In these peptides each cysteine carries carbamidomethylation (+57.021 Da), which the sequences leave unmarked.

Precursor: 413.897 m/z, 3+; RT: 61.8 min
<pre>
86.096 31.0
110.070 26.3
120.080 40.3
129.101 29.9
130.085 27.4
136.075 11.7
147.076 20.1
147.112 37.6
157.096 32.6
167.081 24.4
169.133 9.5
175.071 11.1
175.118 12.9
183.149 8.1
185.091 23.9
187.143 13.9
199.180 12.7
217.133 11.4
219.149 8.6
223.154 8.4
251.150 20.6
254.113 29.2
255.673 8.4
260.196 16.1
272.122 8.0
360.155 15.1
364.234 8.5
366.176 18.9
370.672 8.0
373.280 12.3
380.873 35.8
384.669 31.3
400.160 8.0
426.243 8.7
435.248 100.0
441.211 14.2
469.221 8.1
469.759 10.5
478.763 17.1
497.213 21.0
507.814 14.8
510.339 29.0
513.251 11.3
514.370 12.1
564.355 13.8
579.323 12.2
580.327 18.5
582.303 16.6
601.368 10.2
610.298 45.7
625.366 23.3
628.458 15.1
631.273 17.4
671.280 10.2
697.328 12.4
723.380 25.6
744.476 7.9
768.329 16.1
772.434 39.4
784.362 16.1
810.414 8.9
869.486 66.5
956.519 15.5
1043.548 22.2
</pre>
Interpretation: VPSSPFDHLIK (high)
Formula: C58H90N14O16 | Calculated mass: 1238.6659 Da | Backbone bonds with an ion: 10 of 10 | Protein match: Signal recognition particle receptor alpha subunit (TGME49_280610, A0A125YKT3) | Residues: 23-33
Fragment assignments:
<pre>
86.096 31.0 "imm L/I"
110.070 26.3 "imm H"
120.080 40.3 "imm F"
129.101 29.9 "y1-H2O"
130.085 27.4 "y1-NH3"
136.075 11.7 "n/a"
147.076 20.1 "SS-CO internal"
147.112 37.6 "y1"
157.096 32.6 "PS-CO internal"
167.081 24.4 "PS-H2O internal"
169.133 9.5 "a2"
175.071 11.1 "SS internal"
175.118 12.9 "n/a"
183.149 8.1 "n/a"
185.091 23.9 "PS internal"
187.143 13.9 "y3++"
199.180 12.7 "n/a"
217.133 11.4 "n/a"
219.149 8.6 "n/a"
223.154 8.4 "HL-CO internal"
251.150 20.6 "HL internal"
254.113 29.2 "PSS-H2O internal"
255.673 8.4 "y4++"
260.196 16.1 "y2"
272.122 8.0 "PSS internal"
360.155 15.1 "PFD internal"
364.234 8.5 "HLI internal"
366.176 18.9 "DHL internal"
370.672 8.0 "n/a"
373.280 12.3 "y3"
380.873 35.8 "y10+++"
384.669 31.3 "n/a"
400.160 8.0 "FDH internal"
426.243 8.7 "y7-H2O++"
435.248 100.0 "y7++"
441.211 14.2 "n/a"
469.221 8.1 "n/a"
469.759 10.5 "y8-H2O++"
478.763 17.1 "y8++"
497.213 21.0 "PFDH internal"
507.814 14.8 "n/a"
510.339 29.0 "y4"
513.251 11.3 "n/a"
514.370 12.1 "n/a"
564.355 13.8 "n/a"
579.323 12.2 "n/a"
580.327 18.5 "n/a"
582.303 16.6 "n/a"
601.368 10.2 "n/a"
610.298 45.7 "PFDHL internal"
625.366 23.3 "y5"
628.458 15.1 "n/a"
631.273 17.4 "PSSPFD internal"
671.280 10.2 "n/a"
697.328 12.4 "n/a"
723.380 25.6 "PFDHLI internal"
744.476 7.9 "n/a"
768.329 16.1 "n/a"
772.434 39.4 "y6"
784.362 16.1 "n/a"
810.414 8.9 "n/a"
869.486 66.5 "y7"
956.519 15.5 "y8"
1043.548 22.2 "y9"
</pre>

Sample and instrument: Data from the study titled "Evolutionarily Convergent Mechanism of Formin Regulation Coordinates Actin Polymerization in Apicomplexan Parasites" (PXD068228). Sample source (organism): Toxoplasma gondii ME49. Sample details: strain: ME49; extract: in-gel tryptic digest. Proteins were subjected to digestion with trypsin. Spectra were acquired on Orbitrap Eclipse.